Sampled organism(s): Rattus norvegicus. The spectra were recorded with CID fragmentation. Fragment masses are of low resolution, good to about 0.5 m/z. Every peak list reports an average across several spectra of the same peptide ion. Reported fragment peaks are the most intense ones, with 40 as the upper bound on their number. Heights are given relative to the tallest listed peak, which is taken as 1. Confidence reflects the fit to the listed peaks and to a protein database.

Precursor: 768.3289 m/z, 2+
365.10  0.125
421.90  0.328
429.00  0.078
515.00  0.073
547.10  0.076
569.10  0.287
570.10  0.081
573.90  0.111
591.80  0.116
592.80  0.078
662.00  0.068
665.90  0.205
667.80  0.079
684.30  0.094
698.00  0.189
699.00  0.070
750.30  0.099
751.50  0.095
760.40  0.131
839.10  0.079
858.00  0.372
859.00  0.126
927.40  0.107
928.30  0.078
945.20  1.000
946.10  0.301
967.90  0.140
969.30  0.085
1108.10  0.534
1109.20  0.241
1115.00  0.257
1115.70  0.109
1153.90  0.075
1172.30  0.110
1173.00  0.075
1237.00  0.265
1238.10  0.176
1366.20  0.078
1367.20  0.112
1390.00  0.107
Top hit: AAVEGYSC[Carbamidomethyl]EFGSMK (prob. 99%)
Elemental formula: C65H98N16O23S2; Bonds covered: 7 of 13; Residues whose order the peaks leave open: A1-G5, S12-K14
Assignments:
365.10  y3
421.90  y4
569.10  y5
698.00  y6
858.00  y7
945.20  y8
1108.10  y9
570.10  y5 isotope
699.00  y6 isotope
859.00  y7 isotope
946.10  y8 isotope
1109.20  y9 isotope